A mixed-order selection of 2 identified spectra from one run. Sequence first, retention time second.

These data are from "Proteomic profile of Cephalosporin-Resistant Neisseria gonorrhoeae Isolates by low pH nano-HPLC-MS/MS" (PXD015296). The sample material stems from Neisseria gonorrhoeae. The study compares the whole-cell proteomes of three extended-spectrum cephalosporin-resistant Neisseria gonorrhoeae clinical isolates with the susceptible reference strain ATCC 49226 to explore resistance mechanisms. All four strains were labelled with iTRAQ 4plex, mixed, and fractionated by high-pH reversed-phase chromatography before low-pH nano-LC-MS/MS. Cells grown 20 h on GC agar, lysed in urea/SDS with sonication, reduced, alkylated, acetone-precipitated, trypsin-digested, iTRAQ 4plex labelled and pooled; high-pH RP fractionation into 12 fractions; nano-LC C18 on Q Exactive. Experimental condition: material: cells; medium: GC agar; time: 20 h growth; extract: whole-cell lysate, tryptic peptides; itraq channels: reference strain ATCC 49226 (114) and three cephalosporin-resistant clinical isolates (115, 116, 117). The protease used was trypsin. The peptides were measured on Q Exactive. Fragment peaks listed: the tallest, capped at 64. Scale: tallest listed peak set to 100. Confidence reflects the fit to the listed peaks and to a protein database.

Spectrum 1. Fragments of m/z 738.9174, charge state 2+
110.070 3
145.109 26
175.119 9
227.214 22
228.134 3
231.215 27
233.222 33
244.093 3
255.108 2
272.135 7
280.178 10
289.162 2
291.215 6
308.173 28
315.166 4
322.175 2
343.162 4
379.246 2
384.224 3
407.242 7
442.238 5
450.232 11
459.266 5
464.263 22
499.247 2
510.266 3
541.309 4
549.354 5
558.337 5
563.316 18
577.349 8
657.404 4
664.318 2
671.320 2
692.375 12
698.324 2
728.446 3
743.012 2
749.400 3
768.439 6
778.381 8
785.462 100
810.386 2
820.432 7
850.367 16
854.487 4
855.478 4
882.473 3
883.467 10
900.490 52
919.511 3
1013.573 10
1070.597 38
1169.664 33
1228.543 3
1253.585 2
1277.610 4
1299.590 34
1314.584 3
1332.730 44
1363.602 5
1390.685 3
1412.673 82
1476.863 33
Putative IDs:
1) (+144.10)-YVGLN(+0.98)GAVVGINR (prob. 0.99)
Assignments: 145.11 (cleaved tag) | 175.12 (y1) | 228.13 (internal IN) | 244.09 (internal N(+0.98)GA) | 272.14 (y2-NH3) | 280.18 (a1) | 289.16 (y2) | 308.17 (b1) | 343.16 (internal GLN(+0.98)G) | 379.25 (a2) | 384.22 (internal VGIN) | 407.24 (b2) | 442.24 (y4-NH3) | 459.27 (y4) | 464.26 (b3) | 541.31 (y5-NH3) | 549.35 (a4) | 558.34 (y5) | 577.35 (b4) | 657.40 (y6) | 692.38 (b5) | 728.45 (y7) | 749.40 (b6) | 768.44 (y8-NH3) | 785.46 (y8) | 820.43 (b7) | 883.47 (y9-NH3) | 900.49 (y9) | 1013.57 (y10) | 1070.60 (y11) | 1169.66 (y12)
RT: 64.7 min

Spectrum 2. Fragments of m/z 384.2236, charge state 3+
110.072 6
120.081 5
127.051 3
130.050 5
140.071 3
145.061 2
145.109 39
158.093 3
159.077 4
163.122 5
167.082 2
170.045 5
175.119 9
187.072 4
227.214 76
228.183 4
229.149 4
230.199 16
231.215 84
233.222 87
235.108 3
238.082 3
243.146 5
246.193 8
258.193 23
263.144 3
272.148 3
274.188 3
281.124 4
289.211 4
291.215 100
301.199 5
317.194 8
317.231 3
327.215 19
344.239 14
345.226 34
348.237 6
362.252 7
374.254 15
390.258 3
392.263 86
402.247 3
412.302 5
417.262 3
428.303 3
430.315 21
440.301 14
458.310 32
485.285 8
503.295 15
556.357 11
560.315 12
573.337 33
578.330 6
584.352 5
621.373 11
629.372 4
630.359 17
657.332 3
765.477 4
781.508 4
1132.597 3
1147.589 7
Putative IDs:
1) (+144.10)-LSLN(+0.98)GETK(+144.10) (prob. 0.99)
Assignments: 145.11 (cleaved tag) | 159.08 (internal GE-CO) | 187.07 (internal GE) | 230.20 (a1) | 258.19 (b1) | 274.19 (y1-NH3) | 291.22 (y1) | 317.23 (a2) | 327.22 (b2-H2O) | 345.23 (b2) | 374.25 (y2-H2O) | 392.26 (y2) | 430.32 (a3) | 440.30 (b3-H2O) | 458.31 (b3) | 503.30 (y3-H2O) | 560.32 (y4-H2O) | 573.34 (b4) | 578.33 (y4) | 630.36 (b5)
RT: 39.6 min